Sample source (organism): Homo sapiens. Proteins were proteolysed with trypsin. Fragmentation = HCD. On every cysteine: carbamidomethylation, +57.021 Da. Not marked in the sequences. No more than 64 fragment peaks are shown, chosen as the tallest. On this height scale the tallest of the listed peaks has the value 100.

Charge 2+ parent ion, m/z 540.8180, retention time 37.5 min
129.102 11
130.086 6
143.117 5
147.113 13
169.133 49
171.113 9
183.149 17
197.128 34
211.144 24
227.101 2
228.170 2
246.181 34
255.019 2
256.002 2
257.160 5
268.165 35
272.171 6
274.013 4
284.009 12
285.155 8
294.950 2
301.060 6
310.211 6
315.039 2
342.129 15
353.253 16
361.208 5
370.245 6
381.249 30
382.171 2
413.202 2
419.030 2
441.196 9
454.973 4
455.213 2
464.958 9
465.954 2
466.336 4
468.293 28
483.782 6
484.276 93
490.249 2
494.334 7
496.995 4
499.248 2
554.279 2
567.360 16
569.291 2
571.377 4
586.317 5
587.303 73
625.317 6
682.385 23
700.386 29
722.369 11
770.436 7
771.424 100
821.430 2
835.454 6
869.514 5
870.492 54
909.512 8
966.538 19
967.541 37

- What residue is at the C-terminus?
  K = lysine.

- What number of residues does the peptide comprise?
  Residue count: 10.

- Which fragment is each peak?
  147.113 is y1 | 246.181 is y2 | 361.208 is y3 | 490.249 is y4 | 587.303 is y5 | 700.386 is y6 | 771.424 is y7 | 870.492 is y8 | 967.541 is y9 | 484.276 is y9++ | 211.144 is b2 | 310.211 is b3 | 381.249 is b4 | 494.334 is b5 | 835.454 is b8 | 129.102 is y1-H2O | 130.086 is y1-NH3 | 228.170 is y2-H2O | 569.291 is y5-H2O | 183.149 is a2 | 353.253 is a4 | 466.336 is a5 | 143.117 is int. VA-CO | 169.133 is int. PV-CO | 171.113 is int. VA | 197.128 is int. PV | 227.101 is int. PE | 268.165 is int. PVA | 342.129 is int. PEN(+0.98) | 441.196 is int. PEN(+0.98)V | 455.213 is int. LPEN(+0.98)

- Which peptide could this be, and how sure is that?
  IPVALPEN(+0.98)VK
Assignment confidence: 99%